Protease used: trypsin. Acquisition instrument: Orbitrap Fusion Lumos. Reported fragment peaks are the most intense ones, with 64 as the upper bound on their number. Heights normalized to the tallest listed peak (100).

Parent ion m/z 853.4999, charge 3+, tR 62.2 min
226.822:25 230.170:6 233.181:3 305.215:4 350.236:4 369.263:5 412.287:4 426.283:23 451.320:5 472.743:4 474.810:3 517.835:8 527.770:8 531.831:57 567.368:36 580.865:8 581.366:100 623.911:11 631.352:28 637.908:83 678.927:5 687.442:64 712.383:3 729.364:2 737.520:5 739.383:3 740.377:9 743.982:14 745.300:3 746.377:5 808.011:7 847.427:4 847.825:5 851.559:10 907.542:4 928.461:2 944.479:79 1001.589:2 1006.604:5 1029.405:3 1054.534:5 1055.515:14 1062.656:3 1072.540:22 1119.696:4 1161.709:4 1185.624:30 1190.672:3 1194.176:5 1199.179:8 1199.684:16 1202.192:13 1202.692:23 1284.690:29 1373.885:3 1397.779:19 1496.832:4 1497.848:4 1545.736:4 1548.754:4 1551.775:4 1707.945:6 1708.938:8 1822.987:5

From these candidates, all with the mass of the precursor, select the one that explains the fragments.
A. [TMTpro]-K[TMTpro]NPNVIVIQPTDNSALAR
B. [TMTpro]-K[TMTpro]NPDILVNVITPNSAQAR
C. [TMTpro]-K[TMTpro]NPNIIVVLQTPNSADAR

Choice A, [TMTpro]-K[TMTpro]NPNVIVIQPTDNSALAR.

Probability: 99%
Explained peaks: 631.35 = y6 | 746.38 = y7 | 847.43 = y8 | 944.48 = y9 | 472.74 = y9^2+ | 1072.54 = y10 | 1185.62 = y11 | 1284.69 = y12 | 1397.78 = y13 | 1496.83 = y14 | 1707.95 = y16 | 737.52 = b1 | 369.26 = b1^2+ | 851.56 = b2 | 426.28 = b2^2+ | 474.81 = b3^2+ | 1062.66 = b4 | 531.83 = b4^2+ | 581.37 = b5^2+ | 637.91 = b6^2+ | 1373.89 = b7 | 687.44 = b7^2+ | 743.98 = b8^2+ | 808.01 = b9^2+ | 1054.53 = y10-H2O | 1055.52 = y10-NH3 | 527.77 = y10-H2O^2+ | 678.93 = b7-NH3^2+ | 847.83 = precursor-NH3^3+ | 305.22 = whole tag | 1497.85 = y14 isotope | 1708.94 = y16 isotope